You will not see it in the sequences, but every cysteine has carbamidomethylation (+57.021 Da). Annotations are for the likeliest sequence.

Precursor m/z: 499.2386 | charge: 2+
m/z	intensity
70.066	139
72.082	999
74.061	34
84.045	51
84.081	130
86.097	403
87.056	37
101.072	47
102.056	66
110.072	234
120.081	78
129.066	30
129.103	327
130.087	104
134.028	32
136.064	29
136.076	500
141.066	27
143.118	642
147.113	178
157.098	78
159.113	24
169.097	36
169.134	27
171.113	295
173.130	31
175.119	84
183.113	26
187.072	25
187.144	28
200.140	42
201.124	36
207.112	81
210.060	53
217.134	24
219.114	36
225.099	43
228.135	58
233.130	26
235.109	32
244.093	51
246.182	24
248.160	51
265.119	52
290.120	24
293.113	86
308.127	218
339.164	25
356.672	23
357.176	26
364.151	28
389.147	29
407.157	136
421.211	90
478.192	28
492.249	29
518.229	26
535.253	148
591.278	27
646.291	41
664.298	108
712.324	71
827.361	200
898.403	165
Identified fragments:
147.113  y1 +K
535.253  y4 +N[+0.9840]LC
664.298  y5 +E
827.361  y6 +Y
898.403  y7 +A
171.113  b2 +VA
129.103  y1-H2O
130.087  y1-NH3
290.120  y2-NH3
518.229  y4-NH3
646.291  y5-H2O
143.118  a2
207.112  AY-CO internal
235.109  AY internal
265.119  YE-CO internal
293.113  YE internal
364.151  AYE internal
389.147  N[+0.9840]LC internal
72.082  immonium V
84.045  immonium E-H2O
84.081  immonium K-NH3
86.097  immonium L/I
102.056  immonium E
136.076  immonium Y
Proposed sequence: VAYEN[+0.9840]LCK, 0.35; or none of these, 0.65
Observed mass: 996.463 Da

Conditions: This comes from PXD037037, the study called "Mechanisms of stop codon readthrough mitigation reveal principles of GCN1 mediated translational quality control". The study covers Caenorhabditis elegans and Homo sapiens. The digestion used trypsin. Instrument = Q Exactive HF; fragmentation = HCD.